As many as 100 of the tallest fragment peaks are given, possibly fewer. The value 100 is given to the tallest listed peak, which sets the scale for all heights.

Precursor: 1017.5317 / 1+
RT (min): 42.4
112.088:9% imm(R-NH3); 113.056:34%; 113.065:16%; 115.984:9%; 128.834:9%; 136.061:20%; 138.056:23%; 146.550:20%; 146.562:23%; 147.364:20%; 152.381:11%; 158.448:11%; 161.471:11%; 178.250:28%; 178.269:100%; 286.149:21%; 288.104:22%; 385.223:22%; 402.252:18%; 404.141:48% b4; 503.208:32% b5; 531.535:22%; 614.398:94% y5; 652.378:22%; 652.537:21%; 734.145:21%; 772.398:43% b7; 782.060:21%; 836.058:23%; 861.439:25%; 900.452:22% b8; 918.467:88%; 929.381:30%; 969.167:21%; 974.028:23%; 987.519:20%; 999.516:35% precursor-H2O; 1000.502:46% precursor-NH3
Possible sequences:
  SNSDVIRQV 98%
Calculated monoisotopic mass: 1016.5251 Da
Share of listed intensity explained: 30%
Backbone bonds with an ion: 4 of 8
Neutral mass: 1016.524 Da
Residues the ladder does not order: S1-D4, I6-R7

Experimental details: The sample derives from Homo sapiens. The sample: clinical group: acute myeloid leukemia; extract: HLA-bound peptides (immunoprecipitation). Enzyme: none (no digestion step). The data were collected using HCD fragmentation.